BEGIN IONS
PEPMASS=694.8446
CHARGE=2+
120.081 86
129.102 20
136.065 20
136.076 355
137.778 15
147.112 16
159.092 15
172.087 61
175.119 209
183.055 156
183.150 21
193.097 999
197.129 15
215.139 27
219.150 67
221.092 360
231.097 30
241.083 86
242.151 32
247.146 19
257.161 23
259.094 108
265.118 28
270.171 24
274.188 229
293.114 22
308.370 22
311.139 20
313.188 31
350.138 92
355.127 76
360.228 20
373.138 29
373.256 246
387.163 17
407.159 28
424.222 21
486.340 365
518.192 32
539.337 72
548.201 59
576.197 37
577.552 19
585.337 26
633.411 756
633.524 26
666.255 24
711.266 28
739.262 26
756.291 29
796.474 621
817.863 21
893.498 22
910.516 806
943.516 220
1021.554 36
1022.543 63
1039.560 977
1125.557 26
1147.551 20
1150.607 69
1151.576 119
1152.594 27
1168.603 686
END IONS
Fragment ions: 175.12 -> y1 | 274.19 -> y2 | 373.26 -> y3 | 486.34 -> y4 | 633.41 -> y5 | 796.47 -> y6 | 910.52 -> y7 | 1039.56 -> y8 | 1168.60 -> y9 | 221.09 -> b2 | 350.14 -> b3 | 756.29 -> b6 | 257.16 -> y2-NH3 | 893.50 -> y7-NH3 | 1021.55 -> y8-H2O | 1151.58 -> y9-NH3 | 576.20 -> b5-NH3 | 739.26 -> b6-NH3 | 193.10 -> a2 | 231.10 -> internal-EE-CO | 241.08 -> internal-EE-H2O | 259.09 -> internal-EE | 265.12 -> internal-YE-CO | 293.11 -> internal-YE | 311.14 -> internal-YF | 355.13 -> internal-EEN-H2O | 360.23 -> internal-FLV | 373.14 -> internal-EEN | 407.16 -> internal-ENY | 424.22 -> internal-YFL | 120.08 -> Imm-F | 136.08 -> Imm-Y
Possible peptides:
* GYEENYFLVVR [0.99]
Mods: none
Chemical formula: C65H93N15O19
Calculated monoisotopic mass: 1387.6772 Da
Mass error: -1.8 ppm
Bond coverage: 9 of 10
Protein: RNA polymerase II-associated factor 1 homolog (LOC113499830, A0A7E5W6E9)
Species: Trichoplusia ni
Observed mass: 1387.675 Da

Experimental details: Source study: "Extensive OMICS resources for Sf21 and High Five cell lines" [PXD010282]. Species in the dataset: Spodoptera frugiperda and Trichoplusia ni. Sample conditions: strain: High Five; material: cells; extract: tryptic peptides, high pH reversed-phase prefractionated; method: MaxQuant Andromeda peak list, HCD FTMS. Digestion of the proteins employed trypsin. The software merged each recognised isotope cluster into one peak at charge 1.